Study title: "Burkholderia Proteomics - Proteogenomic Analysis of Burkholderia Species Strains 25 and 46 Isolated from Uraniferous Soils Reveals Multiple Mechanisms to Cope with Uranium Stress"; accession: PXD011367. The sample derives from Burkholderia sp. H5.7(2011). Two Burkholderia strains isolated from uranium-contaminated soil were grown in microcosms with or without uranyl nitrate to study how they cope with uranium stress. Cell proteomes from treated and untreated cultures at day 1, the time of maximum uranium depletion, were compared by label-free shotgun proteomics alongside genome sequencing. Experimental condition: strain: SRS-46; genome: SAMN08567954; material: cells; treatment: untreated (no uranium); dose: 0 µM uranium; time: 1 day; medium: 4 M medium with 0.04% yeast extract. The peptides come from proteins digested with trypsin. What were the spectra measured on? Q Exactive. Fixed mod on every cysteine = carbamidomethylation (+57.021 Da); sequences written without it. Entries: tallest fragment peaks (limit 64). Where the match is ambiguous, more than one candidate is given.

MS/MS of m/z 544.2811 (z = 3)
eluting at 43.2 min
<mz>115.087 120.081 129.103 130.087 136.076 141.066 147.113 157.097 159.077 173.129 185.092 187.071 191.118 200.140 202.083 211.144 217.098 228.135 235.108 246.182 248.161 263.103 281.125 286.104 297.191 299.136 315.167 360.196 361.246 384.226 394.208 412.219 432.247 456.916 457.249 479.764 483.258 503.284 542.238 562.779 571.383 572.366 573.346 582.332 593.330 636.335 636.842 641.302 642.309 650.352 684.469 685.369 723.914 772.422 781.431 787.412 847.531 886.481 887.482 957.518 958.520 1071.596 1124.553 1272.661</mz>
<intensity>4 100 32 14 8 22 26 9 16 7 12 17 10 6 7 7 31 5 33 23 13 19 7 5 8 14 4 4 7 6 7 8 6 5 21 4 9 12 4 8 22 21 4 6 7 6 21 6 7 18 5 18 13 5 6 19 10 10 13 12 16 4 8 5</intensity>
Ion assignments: 147.11 is y1 | 246.18 is y2 | 432.25 is y4 | 503.28 is y5 | 650.35 is y6 | 787.41 is y7 | 394.21 is y7++ | 886.48 is y8 | 957.52 is y9 | 456.92 is y13+++ | 263.10 is b2 | 129.10 is y1-H2O | 130.09 is y1-NH3 | 235.11 is a2 | 281.13 is internal-PSN-H2O | 299.14 is internal-PSN | 315.17 is internal-SNL | 412.22 is internal-PSNL | 483.26 is internal-PSNLA | 120.08 is imm F
Best match: FDPSNLAVHFAGEVK
Estimated probability: 0.99
Modifications: none; Calculated mass: 1629.8151 Da; Observed mass: 1629.821 Da; Residues whose order the peaks leave open: F1-D2, P3-L6, G12-E13